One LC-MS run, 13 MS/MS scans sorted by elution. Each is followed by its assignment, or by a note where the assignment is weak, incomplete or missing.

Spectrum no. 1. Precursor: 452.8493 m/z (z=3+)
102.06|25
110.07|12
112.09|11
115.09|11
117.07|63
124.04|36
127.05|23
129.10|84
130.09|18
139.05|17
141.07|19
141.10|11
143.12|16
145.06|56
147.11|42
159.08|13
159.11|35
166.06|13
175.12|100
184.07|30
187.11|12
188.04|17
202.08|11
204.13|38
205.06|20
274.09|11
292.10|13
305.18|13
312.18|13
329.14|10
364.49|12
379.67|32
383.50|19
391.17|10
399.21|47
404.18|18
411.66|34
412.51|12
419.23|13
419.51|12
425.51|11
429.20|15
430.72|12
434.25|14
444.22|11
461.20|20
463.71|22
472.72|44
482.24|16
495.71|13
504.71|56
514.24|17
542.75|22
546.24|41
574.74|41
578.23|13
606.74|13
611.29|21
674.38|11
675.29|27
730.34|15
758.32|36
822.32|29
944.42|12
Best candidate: GSGM(ox)SVMEM(diox)SHR
Match probability: 45%
Lower-ranked matches: GSGM(ox)SVM(diox)EMSHR (prob. 45%)
Annotation, assuming the first: imm E 102.06; imm H 110.07; imm R-NH3 112.09; a2+ 117.07; b2-H2O+ 127.05; b2+ 145.06; y1+ 175.12; b3-H2O+ 184.07; b3+ 202.08; SGM(ox)-H2O internal 274.09; SGM(ox) internal 292.10; y2+ 312.18; y3+ 399.21; y6++ 411.66; y7++ 461.20; y8-H2O++ 495.71; y8++ 504.71; y10-CH4SO++ 574.74; y9++ 578.23; y10++ 606.74; y6+ 822.32

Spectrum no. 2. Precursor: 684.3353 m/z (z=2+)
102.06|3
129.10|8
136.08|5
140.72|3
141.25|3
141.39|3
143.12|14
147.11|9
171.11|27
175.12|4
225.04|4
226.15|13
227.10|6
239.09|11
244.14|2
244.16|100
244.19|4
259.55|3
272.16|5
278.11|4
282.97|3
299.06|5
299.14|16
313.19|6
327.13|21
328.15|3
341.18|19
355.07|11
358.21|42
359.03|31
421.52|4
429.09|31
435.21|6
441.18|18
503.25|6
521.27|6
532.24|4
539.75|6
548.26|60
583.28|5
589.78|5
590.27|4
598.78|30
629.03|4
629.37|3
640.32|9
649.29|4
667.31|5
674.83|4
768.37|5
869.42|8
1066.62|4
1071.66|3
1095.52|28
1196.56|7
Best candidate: AVTPETQHEQAR picked at isotope +1
Match probability: 90%
Annotation: a2+ 143.12; b2+ 171.11; y1+ 175.12; PE internal 227.10; a3+ 244.16; b3+ 272.16; TPE internal 328.15; y7++ 435.21; y4+ 503.25; y9-NH3++ 539.75; y9++ 548.26; y10-H2O++ 589.78; y10-NH3++ 590.27; y10++ 598.78; y5+ 640.32; precursor-H2O++ 674.83; y6+ 768.37; y7+ 869.42; y9+ 1095.52; y10+ 1196.56

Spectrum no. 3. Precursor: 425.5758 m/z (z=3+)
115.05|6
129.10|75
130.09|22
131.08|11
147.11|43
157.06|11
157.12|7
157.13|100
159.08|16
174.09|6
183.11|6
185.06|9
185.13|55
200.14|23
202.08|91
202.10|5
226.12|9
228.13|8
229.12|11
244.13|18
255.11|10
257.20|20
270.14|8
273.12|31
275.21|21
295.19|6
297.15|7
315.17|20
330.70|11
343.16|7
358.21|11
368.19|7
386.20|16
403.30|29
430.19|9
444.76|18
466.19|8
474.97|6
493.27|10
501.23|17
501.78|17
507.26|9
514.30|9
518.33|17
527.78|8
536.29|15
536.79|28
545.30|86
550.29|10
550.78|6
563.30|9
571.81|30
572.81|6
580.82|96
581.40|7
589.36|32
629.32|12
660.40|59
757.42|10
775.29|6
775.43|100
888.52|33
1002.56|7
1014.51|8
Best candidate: IASNLDAADKKK picked at isotope +1
Match probability: 99%
Annotation: y1-H2O+ 129.10; y1-NH3+ 130.09; AS-CO internal 131.08; y1+ 147.11; a2+ 157.13; AS internal 159.08; SN-CO internal 174.09; b2+ 185.13; NL-CO internal 200.14; SN internal 202.08; NL internal 228.13; LD internal 229.12; DK internal 244.13; ASN-H2O internal 255.11; y2-H2O+ 257.20; ASN internal 273.12; y2+ 275.21; y5++ 295.19; SNL-H2O internal 297.15; SNL internal 315.17; y6++ 330.70; NLD internal 343.16; a4+ 358.21; b4-H2O+ 368.19; b4+ 386.20; y3+ 403.30; SNLD internal 430.19; y8++ 444.76; y9-NH3++ 493.27; y9++ 501.78; y4+ 518.33; y10-H2O++ 536.29; y10-NH3++ 536.79; y10++ 545.30; y11-H2O++ 571.81; y11++ 580.82; y5+ 589.36; y6+ 660.40; y7-H2O+ 757.42; y7+ 775.43; y8+ 888.52; y9+ 1002.56

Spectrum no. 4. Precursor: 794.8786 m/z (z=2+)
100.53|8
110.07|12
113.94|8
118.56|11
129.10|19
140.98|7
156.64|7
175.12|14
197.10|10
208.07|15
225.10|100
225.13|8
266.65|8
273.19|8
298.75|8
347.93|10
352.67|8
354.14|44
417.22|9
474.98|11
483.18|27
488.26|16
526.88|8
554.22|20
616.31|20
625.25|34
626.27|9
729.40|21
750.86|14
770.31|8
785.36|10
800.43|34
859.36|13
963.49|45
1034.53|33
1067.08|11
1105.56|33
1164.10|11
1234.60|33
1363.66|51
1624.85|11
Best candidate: SHEEAAYAIQAANGR picked at isotope +1
Match probability: 99%
Annotation: imm H 110.07; y1+ 175.12; a2+ 197.10; b2+ 225.10; b3+ 354.14; y4+ 417.22; b4+ 483.18; y5+ 488.26; b5+ 554.22; y6+ 616.31; b6+ 625.25; y7+ 729.40; y14++ 750.86; b7-H2O+ 770.31; precursor-H2O++ 785.36; y8+ 800.43; b8+ 859.36; y9+ 963.49; y10+ 1034.53; y11+ 1105.56; y12+ 1234.60; y13+ 1363.66

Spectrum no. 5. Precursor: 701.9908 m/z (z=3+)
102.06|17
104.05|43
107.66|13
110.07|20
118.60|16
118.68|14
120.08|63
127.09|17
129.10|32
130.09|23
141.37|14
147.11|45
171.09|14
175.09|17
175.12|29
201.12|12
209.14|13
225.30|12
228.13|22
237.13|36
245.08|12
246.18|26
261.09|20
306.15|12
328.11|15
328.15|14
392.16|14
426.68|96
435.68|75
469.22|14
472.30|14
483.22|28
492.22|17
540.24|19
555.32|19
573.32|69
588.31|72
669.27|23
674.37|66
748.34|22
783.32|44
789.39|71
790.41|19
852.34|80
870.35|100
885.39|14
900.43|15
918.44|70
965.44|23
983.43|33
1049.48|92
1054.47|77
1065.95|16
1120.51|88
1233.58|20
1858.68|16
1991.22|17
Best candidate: HVSESENSLAMEDTPTEVK picked at isotope +1
Match probability: 99%
Annotation: imm E 102.06; imm M 104.05; imm H 110.07; y1-H2O+ 129.10; y1-NH3+ 130.09; y1+ 147.11; SL internal 201.12; a2+ 209.14; b2+ 237.13; ED internal 245.08; y2+ 246.18; ME internal 261.09; PTE internal 328.15; b7++ 392.16; b8-H2O++ 426.68; b8++ 435.68; b9-H2O++ 483.22; b9++ 492.22; b5+ 540.24; y5+ 573.32; b6+ 669.27; y6+ 674.37; b7+ 783.32; y7+ 789.39; b8-H2O+ 852.34; b8+ 870.35; y8-H2O+ 900.43; y8+ 918.44; b9-H2O+ 965.44; b9+ 983.43; y9+ 1049.48; b10+ 1054.47; y10+ 1120.51

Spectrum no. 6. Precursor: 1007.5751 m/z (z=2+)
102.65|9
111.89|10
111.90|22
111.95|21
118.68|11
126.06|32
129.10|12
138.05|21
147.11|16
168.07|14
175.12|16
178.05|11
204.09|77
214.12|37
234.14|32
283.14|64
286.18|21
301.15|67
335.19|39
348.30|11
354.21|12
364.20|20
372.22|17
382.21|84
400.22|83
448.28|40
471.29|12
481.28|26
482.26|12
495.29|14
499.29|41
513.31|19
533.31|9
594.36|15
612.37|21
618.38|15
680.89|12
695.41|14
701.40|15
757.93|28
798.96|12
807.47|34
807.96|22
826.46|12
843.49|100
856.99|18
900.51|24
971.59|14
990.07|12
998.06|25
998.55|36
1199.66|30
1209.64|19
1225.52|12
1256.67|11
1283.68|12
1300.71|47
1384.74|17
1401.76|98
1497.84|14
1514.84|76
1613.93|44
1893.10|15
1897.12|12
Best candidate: VNSVVITTNNKPQGILTSK picked at isotope +1
Match probability: 99%
Annotation: y1-H2O+ 129.10; y1+ 147.11; b2+ 214.12; y2+ 234.14; b3-H2O+ 283.14; SVV internal 286.18; b3+ 301.15; y3+ 335.19; KPQ internal 354.21; a4+ 372.22; b4-H2O+ 382.21; b4+ 400.22; y4+ 448.28; a5+ 471.29; b5-H2O+ 481.28; b5-NH3+ 482.26; b5+ 499.29; b6-H2O+ 594.36; b6+ 612.37; y6+ 618.38; b7-H2O+ 695.41; y13++ 701.40; y14++ 757.93; y15-NH3++ 798.96; y15++ 807.47; y8-NH3+ 826.46; y8+ 843.49; y16++ 856.99; y17++ 900.51; y9+ 971.59; precursor-H2O++ 998.06; precursor-NH3++ 998.55; y11+ 1199.66; y12-NH3+ 1283.68; y12+ 1300.71; y13-NH3+ 1384.74; y13+ 1401.76; y14-NH3+ 1497.84; y14+ 1514.84; y15+ 1613.93

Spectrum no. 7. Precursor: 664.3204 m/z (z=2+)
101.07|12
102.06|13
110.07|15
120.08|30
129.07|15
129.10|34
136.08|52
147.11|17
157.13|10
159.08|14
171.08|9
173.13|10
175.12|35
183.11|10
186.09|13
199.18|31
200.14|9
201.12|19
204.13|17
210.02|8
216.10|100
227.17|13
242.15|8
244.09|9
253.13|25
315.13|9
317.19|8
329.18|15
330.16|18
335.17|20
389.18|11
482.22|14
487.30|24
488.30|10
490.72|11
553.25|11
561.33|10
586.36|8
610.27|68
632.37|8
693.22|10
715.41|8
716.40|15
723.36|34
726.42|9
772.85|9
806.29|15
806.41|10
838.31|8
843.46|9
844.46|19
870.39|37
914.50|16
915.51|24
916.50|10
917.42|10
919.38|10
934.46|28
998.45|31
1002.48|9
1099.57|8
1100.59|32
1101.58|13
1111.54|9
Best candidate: TNIQM(ox)IGAFC(cam)R picked at isotope +1
Match probability: 99%
Annotation: imm Q 101.07; imm F 120.08; y1+ 175.12; b2+ 216.10; IGA internal 242.15; b3+ 329.18; IQM(ox) internal 389.18; y3+ 482.22; y4+ 553.25; y5+ 610.27; y6+ 723.36; y7+ 870.39; y8+ 998.45; y9+ 1111.54

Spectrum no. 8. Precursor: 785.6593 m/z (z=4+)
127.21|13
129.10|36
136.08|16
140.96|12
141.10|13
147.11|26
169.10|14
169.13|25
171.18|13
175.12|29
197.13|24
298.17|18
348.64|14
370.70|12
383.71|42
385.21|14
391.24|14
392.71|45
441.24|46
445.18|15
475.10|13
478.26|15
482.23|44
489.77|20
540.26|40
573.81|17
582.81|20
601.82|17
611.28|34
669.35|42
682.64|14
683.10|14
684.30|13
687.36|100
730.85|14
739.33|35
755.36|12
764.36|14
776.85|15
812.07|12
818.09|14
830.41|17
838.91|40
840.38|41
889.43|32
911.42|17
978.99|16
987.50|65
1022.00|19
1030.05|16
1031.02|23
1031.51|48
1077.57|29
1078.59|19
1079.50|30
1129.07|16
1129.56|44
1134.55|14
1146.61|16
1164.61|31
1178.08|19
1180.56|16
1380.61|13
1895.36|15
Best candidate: KGLTDATPPPVSPVTPAKAETPAATQEGSYR picked at isotope +2
Match probability: 99%
Annotation: imm Y 136.08; b3-H2O++ 141.10; b2-NH3+ 169.10; PV-CO internal 169.13; y1+ 175.12; PV internal 197.13; PVT internal 298.17; b8-H2O++ 383.71; SPVT internal 385.21; PPPV internal 391.24; b8++ 392.71; b9++ 441.24; PPPVS internal 478.26; y4+ 482.23; b10++ 489.77; y10++ 540.26; b12-H2O++ 573.81; b12++ 582.81; y5+ 611.28; b7-H2O+ 669.35; b7+ 687.36; y6+ 739.33; y16-NH3++ 830.41; y16++ 838.91; y7+ 840.38; y17++ 889.43; y8+ 911.42; y19-NH3++ 978.99; y19++ 987.50; y20-H2O++ 1022.00; b21++ 1030.05; y20++ 1031.02; b11+ 1077.57; b22++ 1078.59; y10+ 1079.50; y22++ 1129.07; y22++ 13C 1129.56; b12-H2O+ 1146.61; b12+ 1164.61; y11+ 1180.56; y13+ 1380.61

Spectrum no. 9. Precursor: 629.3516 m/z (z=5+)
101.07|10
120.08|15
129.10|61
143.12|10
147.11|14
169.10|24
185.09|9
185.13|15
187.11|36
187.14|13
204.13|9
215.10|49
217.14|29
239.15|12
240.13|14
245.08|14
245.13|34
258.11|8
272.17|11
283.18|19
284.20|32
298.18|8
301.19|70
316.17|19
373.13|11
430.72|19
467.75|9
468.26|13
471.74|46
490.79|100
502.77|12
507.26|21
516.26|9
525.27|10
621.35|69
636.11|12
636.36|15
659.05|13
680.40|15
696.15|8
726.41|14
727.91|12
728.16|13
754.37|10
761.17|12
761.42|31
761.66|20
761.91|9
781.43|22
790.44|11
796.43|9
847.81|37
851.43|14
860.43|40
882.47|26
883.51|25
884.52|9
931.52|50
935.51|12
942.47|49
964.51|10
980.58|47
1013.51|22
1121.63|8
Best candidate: VDEQKPPGITTLPGKVDEQKPPGITTLPGK picked at isotope +2
Match probability: 90%
Annotation: imm Q 101.07; y1-H2O+ 129.10; y1+ 147.11; a2+ 187.11; y2+ 204.13; b2+ 215.10; y3-H2O+ 283.18; y3+ 301.19; DEQ internal 373.13; y10++ 490.79; y18+++ 621.35; y19+++ 659.05; y21+++ 726.41; b15++ 781.43; y15++ 790.44; y25+++ 847.81; b8+ 851.43; y18++ 931.52; b9+ 964.51; y10+ 980.58

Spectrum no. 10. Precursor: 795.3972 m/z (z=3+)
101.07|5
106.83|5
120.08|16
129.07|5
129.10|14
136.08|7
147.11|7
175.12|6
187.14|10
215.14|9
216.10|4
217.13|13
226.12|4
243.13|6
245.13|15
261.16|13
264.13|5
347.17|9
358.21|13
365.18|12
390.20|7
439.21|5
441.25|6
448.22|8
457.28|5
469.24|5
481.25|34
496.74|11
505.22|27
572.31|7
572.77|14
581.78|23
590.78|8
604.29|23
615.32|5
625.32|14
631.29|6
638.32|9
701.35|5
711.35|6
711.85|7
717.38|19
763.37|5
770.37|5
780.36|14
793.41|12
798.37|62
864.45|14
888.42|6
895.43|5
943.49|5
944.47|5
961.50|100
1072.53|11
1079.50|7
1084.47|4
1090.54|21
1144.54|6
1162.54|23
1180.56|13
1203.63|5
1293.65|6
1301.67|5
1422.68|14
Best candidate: GASLTSHGSPPSTIEPFLVDENK picked at isotope +1
Match probability: 99%
Annotation: a2+ 101.07; imm F 120.08; b2+ 129.07; y1-H2O+ 129.10; y1+ 147.11; LT-CO internal 187.14; LT internal 215.14; b3+ 216.10; PF-CO internal 217.13; IE internal 243.13; PF internal 245.13; y2+ 261.16; b8-H2O++ 347.17; PFL internal 358.21; y3+ 390.20; b10-H2O++ 439.21; b10++ 448.22; PFLV internal 457.28; y8++ 481.25; b11++ 496.74; y4+ 505.22; PFLVD internal 572.31; b13-H2O++ 581.78; b13++ 590.78; y5+ 604.29; PPSTIE internal 625.32; b14-H2O++ 638.32; PFLVDE internal 701.35; b8+ 711.35; b15++ 711.85; y6+ 717.38; a9+ 770.37; b9-H2O+ 780.36; y14++ 793.41; b9+ 798.37; y7+ 864.45; b10+ 895.43; y8-H2O+ 943.49; y8-NH3+ 944.47; y8+ 961.50; y9-H2O+ 1072.53; b12+ 1079.50; y9+ 1090.54; b13-H2O+ 1162.54; b13+ 1180.56; y10+ 1203.63; b14+ 1293.65; b15+ 1422.68

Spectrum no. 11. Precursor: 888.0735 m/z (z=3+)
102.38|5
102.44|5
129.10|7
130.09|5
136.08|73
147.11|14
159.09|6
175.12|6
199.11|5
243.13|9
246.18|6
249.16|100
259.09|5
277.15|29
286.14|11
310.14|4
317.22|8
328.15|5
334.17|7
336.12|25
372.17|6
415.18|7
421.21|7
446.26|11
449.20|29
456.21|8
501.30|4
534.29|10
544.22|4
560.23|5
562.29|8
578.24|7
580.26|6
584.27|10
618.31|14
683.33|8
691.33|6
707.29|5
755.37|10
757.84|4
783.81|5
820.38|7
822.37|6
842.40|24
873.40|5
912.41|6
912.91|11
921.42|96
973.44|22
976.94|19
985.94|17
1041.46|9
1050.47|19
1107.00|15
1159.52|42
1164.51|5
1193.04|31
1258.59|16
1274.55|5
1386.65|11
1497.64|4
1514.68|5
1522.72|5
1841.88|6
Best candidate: LYGDLEEPTEQQVWMSHGDEAVK picked at isotope +1
Match probability: 99%
Annotation: y1-H2O+ 129.10; y1-NH3+ 130.09; imm Y 136.08; y1+ 147.11; imm W 159.09; PT internal 199.11; LE internal 243.13; y2+ 246.18; a2+ 249.16; EE internal 259.09; b2+ 277.15; GDL internal 286.14; EPT-H2O internal 310.14; y3+ 317.22; EPT internal 328.15; b3+ 334.17; YGD internal 336.12; LEE internal 372.17; GDLE internal 415.18; y4+ 446.26; b4+ 449.20; PTEQ internal 456.21; a5+ 534.29; b5+ 562.29; y10++ 580.26; PTEQQ internal 584.27; y6+ 618.31; PTEQQV internal 683.33; b6+ 691.33; y7+ 755.37; y13++ 757.84; b7+ 820.38; y14++ 822.37; y8+ 842.40; y16-H2O++ 912.41; y16-NH3++ 912.91; y16++ 921.42; y9+ 973.44; y17-H2O++ 976.94; y17++ 985.94; y18-H2O++ 1041.46; y18++ 1050.47; y19++ 1107.00; y10+ 1159.52; y20++ 1164.51; y21++ 1193.04; y11+ 1258.59; y22++ 1274.55; y12+ 1386.65; y13+ 1514.68

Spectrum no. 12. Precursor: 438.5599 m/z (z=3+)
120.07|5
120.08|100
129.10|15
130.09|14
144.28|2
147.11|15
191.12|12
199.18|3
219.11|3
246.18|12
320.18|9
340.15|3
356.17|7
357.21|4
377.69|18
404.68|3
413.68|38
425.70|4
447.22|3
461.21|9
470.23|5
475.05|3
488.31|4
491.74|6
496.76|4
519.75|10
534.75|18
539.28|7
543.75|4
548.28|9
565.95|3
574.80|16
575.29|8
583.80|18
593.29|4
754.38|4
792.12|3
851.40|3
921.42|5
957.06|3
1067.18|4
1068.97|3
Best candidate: FALLIDDLEVK and a calcium ion in place of two protons (+37.947 Da), position not fixed by the fragments
Match probability: 90%
Annotation: imm F 120.08; y1-H2O+ 129.10; y1-NH3+ 130.09; y1+ 147.11; a2+ 191.12; b2+ 219.11; y2+ 246.18; y3-H2O+ 357.21; y4+ 488.31; y8++ 491.74; y9-H2O++ 539.28; y9++ 548.28; y10-H2O++ 574.80; y10-NH3++ 575.29; y10++ 583.80

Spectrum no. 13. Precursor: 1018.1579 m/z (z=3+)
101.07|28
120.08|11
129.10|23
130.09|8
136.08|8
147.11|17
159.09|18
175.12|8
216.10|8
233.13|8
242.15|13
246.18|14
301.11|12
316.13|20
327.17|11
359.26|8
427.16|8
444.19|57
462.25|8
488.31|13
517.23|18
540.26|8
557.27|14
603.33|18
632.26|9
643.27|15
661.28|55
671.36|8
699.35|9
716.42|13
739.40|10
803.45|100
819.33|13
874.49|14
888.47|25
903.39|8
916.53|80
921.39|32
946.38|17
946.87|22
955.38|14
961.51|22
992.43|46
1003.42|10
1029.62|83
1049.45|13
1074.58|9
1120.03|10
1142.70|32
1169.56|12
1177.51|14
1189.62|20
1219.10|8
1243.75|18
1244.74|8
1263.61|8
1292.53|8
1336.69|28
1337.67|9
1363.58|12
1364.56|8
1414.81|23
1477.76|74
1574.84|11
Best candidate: KSGEDGSPYAGQDANC(cam)GNTLLISLDELVK picked at isotope +1
Match probability: 99%
Annotation: imm Q 101.07; y1-H2O+ 129.10; y1-NH3+ 130.09; imm Y 136.08; y1+ 147.11; NT internal 216.10; y2+ 246.18; GQD internal 301.11; y3+ 359.26; y4+ 488.31; b5+ 517.23; y5+ 603.33; PYAGQD internal 632.26; b7-H2O+ 643.27; b7+ 661.28; y6+ 716.42; y7+ 803.45; b16++ 819.33; b9-H2O+ 903.39; y8+ 916.53; b9+ 921.39; b19-H2O++ 946.38; b19-NH3++ 946.87; b19++ 955.38; b10+ 992.43; b20-NH3++ 1003.42; y9+ 1029.62; b11+ 1049.45; y10+ 1142.70; b12+ 1177.51; y11+ 1243.75; b13+ 1292.53; b14+ 1363.58; y13+ 1414.81; y14+ 1574.84

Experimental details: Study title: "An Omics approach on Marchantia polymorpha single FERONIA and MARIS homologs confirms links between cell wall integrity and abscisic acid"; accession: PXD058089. Derived from Marchantia polymorpha. Experimental condition: run type: fraction series; material: thallus with rhizoids; pooled conditions: Tak-1, Tak-2, Mpfer-1, Mpmri-1; extract: strong cation exchange fractionation; fraction: SCX fraction 7. Enzyme used for proteolysis: trypsin. Instrument: Q Exactive Plus, HCD.